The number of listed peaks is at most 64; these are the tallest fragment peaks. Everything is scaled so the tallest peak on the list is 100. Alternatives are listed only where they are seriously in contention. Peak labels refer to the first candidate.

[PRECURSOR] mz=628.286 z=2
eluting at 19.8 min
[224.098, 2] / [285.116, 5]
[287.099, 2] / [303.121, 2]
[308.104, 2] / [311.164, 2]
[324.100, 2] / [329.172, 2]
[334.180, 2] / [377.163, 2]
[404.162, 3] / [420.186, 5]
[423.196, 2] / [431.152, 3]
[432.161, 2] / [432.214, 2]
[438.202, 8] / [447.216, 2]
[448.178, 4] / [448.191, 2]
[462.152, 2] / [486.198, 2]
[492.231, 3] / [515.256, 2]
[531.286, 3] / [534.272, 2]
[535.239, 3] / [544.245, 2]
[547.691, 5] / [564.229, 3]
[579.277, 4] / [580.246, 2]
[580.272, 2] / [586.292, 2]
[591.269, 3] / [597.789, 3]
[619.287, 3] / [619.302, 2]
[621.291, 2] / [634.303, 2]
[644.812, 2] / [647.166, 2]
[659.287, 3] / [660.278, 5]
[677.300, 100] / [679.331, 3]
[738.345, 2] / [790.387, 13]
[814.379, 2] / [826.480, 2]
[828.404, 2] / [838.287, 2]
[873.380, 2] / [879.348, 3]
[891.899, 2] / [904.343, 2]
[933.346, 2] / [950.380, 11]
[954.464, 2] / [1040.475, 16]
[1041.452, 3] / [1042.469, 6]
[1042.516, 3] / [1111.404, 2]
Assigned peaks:
mz,ion
285.116,b3-H2O
448.178,b4-H2O
579.277,b5
580.246,y5
619.287,precursor-H2O++
659.287,y6-H2O
660.278,y6-NH3
677.300,y6
790.387,y7
1040.475,y9
First choice: SQSYIPTSGC[Carbamidomethyl]R
Confidence: probable
PTMs: carbamidomethylation on C10
Chemical formula: C51H82N16O19S
Calculated mass: 1254.5663 Da
Bonds covered: 4 of 10
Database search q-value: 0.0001
From protein: Pleckstrin homology domain-containing family A member 2 (PLEKHA2, Q9HB19)
Measured neutral mass: 1254.557 Da
Residues whose order the peaks leave open: S1-Q2, S3-Y4, T7-R11

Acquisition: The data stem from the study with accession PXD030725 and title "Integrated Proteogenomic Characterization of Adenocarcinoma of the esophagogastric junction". The biological material was derived from Homo sapiens. Experimental condition: material: esophagogastric junction tissue. Protein cleavage by trypsin. Analysis was carried out on autoflex.